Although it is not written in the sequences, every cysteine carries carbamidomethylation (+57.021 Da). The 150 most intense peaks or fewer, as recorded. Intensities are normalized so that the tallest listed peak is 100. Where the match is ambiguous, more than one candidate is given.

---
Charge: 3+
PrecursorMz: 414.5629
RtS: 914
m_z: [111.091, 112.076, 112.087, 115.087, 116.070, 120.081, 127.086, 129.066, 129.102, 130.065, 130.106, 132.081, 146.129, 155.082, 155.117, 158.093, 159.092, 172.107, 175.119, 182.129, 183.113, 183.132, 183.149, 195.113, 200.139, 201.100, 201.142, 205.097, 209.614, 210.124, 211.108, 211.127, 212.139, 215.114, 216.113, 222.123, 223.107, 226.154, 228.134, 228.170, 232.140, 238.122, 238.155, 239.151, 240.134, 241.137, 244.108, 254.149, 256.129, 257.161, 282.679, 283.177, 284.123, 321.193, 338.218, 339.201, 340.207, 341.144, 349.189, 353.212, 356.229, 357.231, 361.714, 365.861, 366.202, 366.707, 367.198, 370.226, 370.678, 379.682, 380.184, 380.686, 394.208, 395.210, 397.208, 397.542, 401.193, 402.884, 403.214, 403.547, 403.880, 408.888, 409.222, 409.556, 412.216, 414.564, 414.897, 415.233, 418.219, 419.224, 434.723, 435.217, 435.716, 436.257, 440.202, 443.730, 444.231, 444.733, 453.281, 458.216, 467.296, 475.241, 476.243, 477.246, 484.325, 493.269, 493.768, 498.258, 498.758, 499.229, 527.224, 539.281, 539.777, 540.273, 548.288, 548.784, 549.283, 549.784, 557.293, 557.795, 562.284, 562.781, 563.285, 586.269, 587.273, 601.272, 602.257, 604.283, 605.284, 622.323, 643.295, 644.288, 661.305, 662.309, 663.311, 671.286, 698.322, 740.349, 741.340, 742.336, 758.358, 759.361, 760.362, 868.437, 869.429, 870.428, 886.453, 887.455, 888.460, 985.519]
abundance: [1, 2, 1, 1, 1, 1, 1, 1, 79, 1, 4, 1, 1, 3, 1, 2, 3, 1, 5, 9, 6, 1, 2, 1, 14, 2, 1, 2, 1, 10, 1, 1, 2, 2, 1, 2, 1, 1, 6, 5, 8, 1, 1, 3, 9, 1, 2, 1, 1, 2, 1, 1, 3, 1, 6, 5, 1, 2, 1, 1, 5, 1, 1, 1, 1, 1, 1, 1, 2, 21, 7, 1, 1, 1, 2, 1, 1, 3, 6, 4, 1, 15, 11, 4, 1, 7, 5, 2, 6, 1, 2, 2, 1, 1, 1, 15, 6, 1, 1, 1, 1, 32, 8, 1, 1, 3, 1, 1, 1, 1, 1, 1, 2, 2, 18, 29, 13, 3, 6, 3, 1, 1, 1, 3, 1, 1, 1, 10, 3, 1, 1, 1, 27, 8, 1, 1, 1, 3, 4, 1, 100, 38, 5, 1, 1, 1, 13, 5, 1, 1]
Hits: {"KQVKPGEGWGR": "very high, 99%"}
Modifications: none
Formula: C55H88N18O15
Calculated monoisotopic mass: 1240.6677 Da
Matched intensity: 75%
Measured neutral mass: 1240.667 Da
Order not shown by the fragments: none
Fragment ions: 112.087 imm R-NH3 | 120.081 b2-H2O++ | 127.086 int. PG-CO | 155.082 int. PG | 158.093 y1-NH3 | 159.092 imm W | 175.119 y1 | 200.139 int. QV-CO | 201.100 y3-NH3++ | 201.142 int. QV-CO 13C | 209.614 y3++ | 215.114 y2-NH3 | 216.113 int. GW-CO | 226.154 int. KP | 228.134 int. QV | 228.170 int. VK | 232.140 y2 | 238.122 y4++ | 239.151 b2-H2O | 240.134 b2-NH3 | 241.137 b2-NH3 13C | 244.108 int. GW | 257.161 b2 | 282.679 b5-NH3++ | 283.177 int. KPG | 284.123 int. PGE | 338.218 b3-H2O | 339.201 b3-NH3 | 340.207 b3-NH3 13C | 341.144 int. PGEG | 356.229 b3 | 357.231 b3 13C | 370.678 y7-H2O++ | 379.682 y7++ | 380.184 y7++ 13C | 380.686 y7++ 13C2 | 401.193 y3-NH3 | 408.888 p-NH3+++ | 409.222 p-NH3+++ 13C | 409.556 p-NH3+++ 13C2 | 412.216 int. KPGE | 414.564 p+++ | 414.897 p+++ 13C | 415.233 p+++ 13C2 | 418.219 y3 | 419.224 y3 13C | 434.723 y8-H2O++ | 435.217 y8-NH3++ | 435.716 y8-NH3++ 13C | 443.730 y8++ | 444.231 y8++ 13C | 444.733 y8++ 13C2 | 453.281 int. QVKP | 458.216 y4-NH3 | 467.296 b4-NH3 | 475.241 y4 | 476.243 y4 13C | 477.246 y4 13C2 | 484.325 b4 | 493.269 y9++ | 493.768 y9++ 13C | 527.224 int. PGEGW | 548.288 y10-H2O++ | 548.784 y10-NH3++ | 549.283 y10-NH3++ 13C | 549.784 y10-NH3++ 13C2 | 557.293 y10++ | 557.795 y10++ 13C | 586.269 y5-H2O | 587.273 y5-H2O 13C | 604.283 y5 | 605.284 y5 13C | 643.295 y6-H2O | 661.305 y6 | 662.309 y6 13C | 663.311 y6 13C2 | 740.349 y7-H2O | 758.358 y7 | 759.361 y7 13C | 760.362 y7 13C2 | 868.437 y8-H2O | 869.429 y8-NH3 | 870.428 y8-NH3 13C | 886.453 y8 | 887.455 y8 13C | 888.460 y8 13C2 | 985.519 y9

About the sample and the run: Conditions of this sample: run type: standard. MS2 fragmentation method: HCD. The peptides are synthetic standards.